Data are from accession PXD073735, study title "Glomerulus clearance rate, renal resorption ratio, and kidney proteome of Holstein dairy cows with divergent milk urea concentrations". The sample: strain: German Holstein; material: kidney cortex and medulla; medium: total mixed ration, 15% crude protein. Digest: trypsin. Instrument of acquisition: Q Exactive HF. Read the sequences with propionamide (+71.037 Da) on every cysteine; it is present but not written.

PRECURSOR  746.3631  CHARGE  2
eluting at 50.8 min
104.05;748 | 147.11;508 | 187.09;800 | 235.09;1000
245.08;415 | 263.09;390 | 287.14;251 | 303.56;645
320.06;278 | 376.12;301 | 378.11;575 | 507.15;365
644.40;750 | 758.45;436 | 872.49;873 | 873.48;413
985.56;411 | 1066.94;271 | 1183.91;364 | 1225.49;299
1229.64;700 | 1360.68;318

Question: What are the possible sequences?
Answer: {"MMDEINNPSLTVK": "near certain"}

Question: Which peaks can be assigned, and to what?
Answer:
m/z 104.05: Imm-M
m/z 147.11: y(1)
m/z 235.09: a(2)
m/z 245.08: b(2)-H2O
m/z 263.09: b(2)
m/z 376.12: internal MDE
m/z 378.11: b(3)
m/z 507.15: b(4)
m/z 644.40: y(6)
m/z 758.45: y(7)
m/z 872.49: y(8)
m/z 985.56: y(9)
m/z 1229.64: y(11)
m/z 1360.68: y(12)

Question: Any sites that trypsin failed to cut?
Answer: Missed cleavages: none.

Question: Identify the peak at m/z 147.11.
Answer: You are looking at y(1) at m/z 147.11, which corresponds to the last residue (K), charge 1+.

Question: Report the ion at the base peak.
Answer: The ion at m/z 235.09 is a(2), corresponding to the first 2 residues (MM), charge 1+, minus CO.

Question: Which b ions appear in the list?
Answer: b2, b3 and b4.